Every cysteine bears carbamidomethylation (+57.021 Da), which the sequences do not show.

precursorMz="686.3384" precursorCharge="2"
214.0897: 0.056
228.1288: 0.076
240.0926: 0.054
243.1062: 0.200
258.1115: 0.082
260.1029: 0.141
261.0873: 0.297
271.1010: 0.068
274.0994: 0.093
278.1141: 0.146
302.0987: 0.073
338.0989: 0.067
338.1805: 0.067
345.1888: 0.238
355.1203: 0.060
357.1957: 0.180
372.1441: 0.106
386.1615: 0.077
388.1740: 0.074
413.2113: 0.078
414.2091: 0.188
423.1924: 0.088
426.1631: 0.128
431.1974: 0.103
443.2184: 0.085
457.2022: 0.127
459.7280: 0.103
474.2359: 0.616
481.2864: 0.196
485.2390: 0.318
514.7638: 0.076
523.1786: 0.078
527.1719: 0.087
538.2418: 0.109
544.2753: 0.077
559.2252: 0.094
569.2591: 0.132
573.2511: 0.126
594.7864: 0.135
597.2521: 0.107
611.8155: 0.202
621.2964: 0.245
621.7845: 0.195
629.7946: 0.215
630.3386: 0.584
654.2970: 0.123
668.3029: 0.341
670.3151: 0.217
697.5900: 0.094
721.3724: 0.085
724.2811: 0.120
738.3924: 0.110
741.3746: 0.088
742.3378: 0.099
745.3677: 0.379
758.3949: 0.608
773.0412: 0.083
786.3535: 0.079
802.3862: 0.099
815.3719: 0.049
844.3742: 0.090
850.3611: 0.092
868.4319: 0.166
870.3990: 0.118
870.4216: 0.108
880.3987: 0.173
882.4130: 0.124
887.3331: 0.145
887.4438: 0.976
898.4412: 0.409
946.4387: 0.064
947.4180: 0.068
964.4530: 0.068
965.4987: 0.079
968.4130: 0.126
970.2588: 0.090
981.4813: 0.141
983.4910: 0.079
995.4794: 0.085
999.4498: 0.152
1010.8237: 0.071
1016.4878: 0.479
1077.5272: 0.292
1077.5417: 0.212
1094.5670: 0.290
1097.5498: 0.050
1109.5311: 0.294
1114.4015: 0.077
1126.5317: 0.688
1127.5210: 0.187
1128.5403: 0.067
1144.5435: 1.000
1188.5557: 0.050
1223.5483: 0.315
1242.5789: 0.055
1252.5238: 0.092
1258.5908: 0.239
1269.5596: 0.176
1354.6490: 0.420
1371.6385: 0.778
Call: INQEEQRPVQM
How sure: near certain
Formula: C56H94N18O20S
Calculated mass: 1370.6612 Da
Intensity explained: 47%
Neutral mass: 1370.662 Da
Fragment matches:
y9 1144.5435
y7 887.4438
y9-H2O 1126.5317
y4 474.2359
y6 758.3949
y5 630.3386
y8 1016.4878
b7 898.4412
b4 485.2390
y2-NH3 261.0873
b9-NH3 1077.5272
b9 1094.5670
y10 1258.5908
y10²⁺ 629.7946
b10²⁺ 611.8155
int(QRPV) 481.2864
int(EQR) 414.2091
y9-NH3 1127.5210
y8-NH3 999.4498
y2 278.1141
y7-NH3 870.4216
b5-NH3 597.2521
b6 742.3378
y6-NH3 741.3746
b8 995.4794
b3-H2O 338.1805

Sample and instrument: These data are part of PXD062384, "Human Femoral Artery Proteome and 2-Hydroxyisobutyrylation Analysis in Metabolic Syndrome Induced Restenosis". Sample origin: Homo sapiens. For digestion, trypsin was used. Measurements were performed with timsTOF Pro as the instrument. Charge deconvolution was applied to those fragments whose charge was readable.